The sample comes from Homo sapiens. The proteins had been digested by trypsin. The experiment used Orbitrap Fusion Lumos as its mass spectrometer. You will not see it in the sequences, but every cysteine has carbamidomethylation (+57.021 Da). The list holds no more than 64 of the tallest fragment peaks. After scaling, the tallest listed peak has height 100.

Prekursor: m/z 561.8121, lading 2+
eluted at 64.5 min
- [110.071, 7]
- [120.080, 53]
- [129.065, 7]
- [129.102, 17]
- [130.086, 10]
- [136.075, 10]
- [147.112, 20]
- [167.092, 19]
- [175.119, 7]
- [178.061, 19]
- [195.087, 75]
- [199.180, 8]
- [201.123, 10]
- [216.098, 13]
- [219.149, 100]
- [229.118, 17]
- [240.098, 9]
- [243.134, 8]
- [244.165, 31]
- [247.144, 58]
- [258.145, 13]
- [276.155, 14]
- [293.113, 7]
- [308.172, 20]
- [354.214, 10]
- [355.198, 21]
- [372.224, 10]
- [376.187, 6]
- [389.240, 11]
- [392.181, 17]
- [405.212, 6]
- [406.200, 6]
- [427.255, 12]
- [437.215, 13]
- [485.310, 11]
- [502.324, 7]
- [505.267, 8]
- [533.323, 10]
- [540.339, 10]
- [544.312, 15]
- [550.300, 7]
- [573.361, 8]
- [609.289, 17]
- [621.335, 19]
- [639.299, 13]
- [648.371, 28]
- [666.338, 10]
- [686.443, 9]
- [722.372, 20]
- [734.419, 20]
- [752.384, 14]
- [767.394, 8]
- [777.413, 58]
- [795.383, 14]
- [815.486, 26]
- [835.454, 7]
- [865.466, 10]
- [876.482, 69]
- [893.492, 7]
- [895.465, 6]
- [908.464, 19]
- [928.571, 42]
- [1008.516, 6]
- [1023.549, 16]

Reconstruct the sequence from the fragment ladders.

The 2+ precursor at m/z 561.8121 corresponds to a neutral mass of 1121.610 Da.

Here is the y series, read from the C-terminus and starting from water plus a proton (19.018):
y1 147.112: +128.094 = K
y2 244.165: +97.053 = P
y3 372.224: +128.059 = Q
y4 485.310: +113.086 = L/I
y5 648.371: +163.061 = Y
y6 777.413: +129.042 = E
y7 876.482: +99.069 = V
y8 1023.549: +147.067 = F
Subtracting the last y ion from MH+: 99.07 = V

The spectrum is assigned to VFVEYIQPK, calculated mass 1121.612 Da. Note that the steps do not separate L from I.

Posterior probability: 99%
Peak labels: 147.11 y1; 244.17 y2; 372.22 y3; 485.31 y4; 648.37 y5; 777.41 y6; 876.48 y7; 1023.55 y8; 247.14 b2; 129.10 y1-H2O; 130.09 y1-NH3; 354.21 y3-H2O; 355.20 y3-NH3; 219.15 a2; 201.12 int VE-CO; 229.12 int VE; 293.11 int EY; 376.19 int FVE; 392.18 int VEY; 405.21 int YIQ; 406.20 int EYI; 505.27 int VEYI; 120.08 imm F; 136.08 imm Y